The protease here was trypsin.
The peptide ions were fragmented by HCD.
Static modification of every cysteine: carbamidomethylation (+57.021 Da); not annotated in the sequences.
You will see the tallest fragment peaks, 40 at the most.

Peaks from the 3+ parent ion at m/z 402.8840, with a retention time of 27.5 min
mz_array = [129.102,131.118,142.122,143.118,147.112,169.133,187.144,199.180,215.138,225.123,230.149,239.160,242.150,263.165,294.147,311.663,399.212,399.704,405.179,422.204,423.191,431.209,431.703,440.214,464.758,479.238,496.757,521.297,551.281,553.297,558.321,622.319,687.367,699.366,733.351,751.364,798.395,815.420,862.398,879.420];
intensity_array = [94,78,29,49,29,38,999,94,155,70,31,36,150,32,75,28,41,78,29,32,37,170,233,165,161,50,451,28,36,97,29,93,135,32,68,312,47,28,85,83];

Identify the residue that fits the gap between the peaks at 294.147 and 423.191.
Peak-to-peak difference 129.044; matches glutamate (E), residue mass 129.043.

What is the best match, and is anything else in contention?
TLIQEAKEM[Oxidation]K
Chance of being right: 99%

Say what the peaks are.
a2: 187.144
y8 2+: 496.757
y6: 751.364
y7-NH3 2+: 431.703
y7-H2O 2+: 431.209
y7 2+: 440.214
y8-CH4SO 2+: 464.758
b2: 215.138
IQ internal: 242.150
y6-CH4SO: 687.367
y9 2+: 553.297
y1-H2O: 129.102
y5: 622.319
y7-NH3: 862.398
y7: 879.420
y2: 294.147
y6-H2O: 733.351
y3: 423.191
y4: 551.281
y2-CH4SO: 230.149
y5-CH4SO: 558.321
y3-H2O: 405.179
y1: 147.112
y7-CH4SO: 815.420
y5 2+: 311.663
y9-CH4SO 2+: 521.297

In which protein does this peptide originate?
Alpha-protein kinase 1 (ALPK1, Q96QP1), residues 49 to 58.

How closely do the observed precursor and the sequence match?
Calc. m/z 402.8848, error -2.0 ppm.

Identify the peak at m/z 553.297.
Ion: y9 2+. m/z: 553.297. Corresponds to the last 9 residues (LIQEAKEMK), charge 2+.